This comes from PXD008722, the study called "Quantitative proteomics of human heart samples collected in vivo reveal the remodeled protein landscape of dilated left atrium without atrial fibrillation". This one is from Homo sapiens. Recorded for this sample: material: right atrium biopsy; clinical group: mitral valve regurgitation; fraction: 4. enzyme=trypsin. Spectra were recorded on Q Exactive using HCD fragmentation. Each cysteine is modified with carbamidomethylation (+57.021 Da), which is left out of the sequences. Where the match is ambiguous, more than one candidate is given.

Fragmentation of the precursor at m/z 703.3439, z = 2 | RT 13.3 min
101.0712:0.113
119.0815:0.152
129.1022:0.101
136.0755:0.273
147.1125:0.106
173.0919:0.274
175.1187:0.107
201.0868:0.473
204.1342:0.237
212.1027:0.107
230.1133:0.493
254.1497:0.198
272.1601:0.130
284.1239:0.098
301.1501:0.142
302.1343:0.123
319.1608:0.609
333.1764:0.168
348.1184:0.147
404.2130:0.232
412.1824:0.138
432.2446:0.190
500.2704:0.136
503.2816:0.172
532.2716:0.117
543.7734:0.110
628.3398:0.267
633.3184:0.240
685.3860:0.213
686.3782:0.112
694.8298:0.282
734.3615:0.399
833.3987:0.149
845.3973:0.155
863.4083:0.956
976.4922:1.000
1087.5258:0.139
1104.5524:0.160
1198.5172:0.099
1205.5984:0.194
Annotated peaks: 147.11 y(1)+, 333.18 y(3)+, 404.21 y(4)+, 532.27 y(5)+, 633.32 y(6)+, 734.36 y(7)+, 863.41 y(8)+, 976.49 y(9)+, 1104.55 y(10)+, 1205.60 y(11)+, 201.09 b(2)+, 302.13 b(3)+, 129.10 y(1)-H2O+, 845.40 y(8)-H2O+, 1087.53 y(10)-NH3+, 543.77 y(10)-H2O++, 284.12 b(3)-H2O+, 412.18 b(4)-H2O+, 173.09 a(2)+, 694.83 prec-NH3++, 212.10 int TQ-H2O, 230.11 int TQ, 301.15 int TQA, 101.07 immonium Q
Top hit: AETQLETTQAGEK
Match confidence: secure
Mods: none
Elemental formula: C57H96N16O25
Calculated mass: 1404.6733 Da
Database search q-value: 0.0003
Protein's organism: Homo sapiens
Neutral mass: 1404.673 Da
Stretches of unproven order: A1-E2, G11-E12